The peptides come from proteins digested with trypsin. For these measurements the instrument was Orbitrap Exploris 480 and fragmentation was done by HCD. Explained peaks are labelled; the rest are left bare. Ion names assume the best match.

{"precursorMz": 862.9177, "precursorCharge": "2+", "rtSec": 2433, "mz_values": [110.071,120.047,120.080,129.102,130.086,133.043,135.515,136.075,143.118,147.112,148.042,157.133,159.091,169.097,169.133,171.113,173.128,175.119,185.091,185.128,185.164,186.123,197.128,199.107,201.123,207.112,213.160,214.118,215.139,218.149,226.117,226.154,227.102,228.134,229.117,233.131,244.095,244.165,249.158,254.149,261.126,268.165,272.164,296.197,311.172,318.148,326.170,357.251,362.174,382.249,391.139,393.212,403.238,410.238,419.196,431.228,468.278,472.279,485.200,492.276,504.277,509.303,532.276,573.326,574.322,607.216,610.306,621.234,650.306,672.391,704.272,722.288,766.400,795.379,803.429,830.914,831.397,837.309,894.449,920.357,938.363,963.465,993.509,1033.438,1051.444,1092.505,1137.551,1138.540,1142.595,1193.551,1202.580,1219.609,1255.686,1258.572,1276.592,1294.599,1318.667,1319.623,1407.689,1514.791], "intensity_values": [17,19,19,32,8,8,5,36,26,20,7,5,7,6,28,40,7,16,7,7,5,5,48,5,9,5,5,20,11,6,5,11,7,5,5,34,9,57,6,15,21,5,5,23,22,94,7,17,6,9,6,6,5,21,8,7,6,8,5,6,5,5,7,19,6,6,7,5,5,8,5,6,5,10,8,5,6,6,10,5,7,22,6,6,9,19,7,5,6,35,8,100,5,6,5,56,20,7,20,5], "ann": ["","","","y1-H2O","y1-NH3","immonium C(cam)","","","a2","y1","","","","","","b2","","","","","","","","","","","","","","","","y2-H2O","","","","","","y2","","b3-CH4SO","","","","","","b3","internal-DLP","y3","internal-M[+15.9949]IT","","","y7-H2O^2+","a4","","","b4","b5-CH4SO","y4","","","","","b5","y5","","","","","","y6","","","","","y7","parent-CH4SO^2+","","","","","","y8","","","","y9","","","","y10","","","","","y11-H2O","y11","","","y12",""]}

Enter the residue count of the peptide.
It has 15 residues.

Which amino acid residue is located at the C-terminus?
Lysine, K.

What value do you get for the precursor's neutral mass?
By the relation M = (m/z − 1.00728) × 2, M is 1723.821 Da.

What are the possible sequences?
GLM[+15.9949]ITTEC[+57.0215]MVTDLPK
Probability: 0.99

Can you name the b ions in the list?
b2, b3, b4 and b5.